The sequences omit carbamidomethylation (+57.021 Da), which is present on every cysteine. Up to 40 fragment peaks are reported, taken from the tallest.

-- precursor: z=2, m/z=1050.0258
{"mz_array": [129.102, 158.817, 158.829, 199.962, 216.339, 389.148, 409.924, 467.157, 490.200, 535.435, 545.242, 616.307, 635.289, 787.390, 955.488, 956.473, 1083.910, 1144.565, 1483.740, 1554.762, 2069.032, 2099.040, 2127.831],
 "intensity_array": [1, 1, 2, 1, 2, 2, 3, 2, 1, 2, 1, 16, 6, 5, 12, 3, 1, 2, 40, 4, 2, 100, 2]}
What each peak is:
y1-H2O+: 129.10
internal-DMAA: 389.15
b6+: 616.31
y8+: 787.39
y10+: 955.49
b12+: 1144.57
y16+: 1483.74
y17+: 1554.76
prec+: 2099.04
Likeliest peptide: VKDMAAPGTSSVPAPTAGNAEK
Est. probability: 60%
Runners-up: other (40%)

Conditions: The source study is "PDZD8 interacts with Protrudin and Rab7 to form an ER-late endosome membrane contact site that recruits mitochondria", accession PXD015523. Taxonomy: Homo sapiens. The sample: strain: HCT116; material: cells; treatment: DSP crosslinking; extract: immunoprecipitation, on-bead tryptic digest. Cleavage enzyme: trypsin. Acquisition was done on Q Exactive Plus. Multiply charged fragments may be listed at their singly charged m/z, since the data were charge-deconvoluted.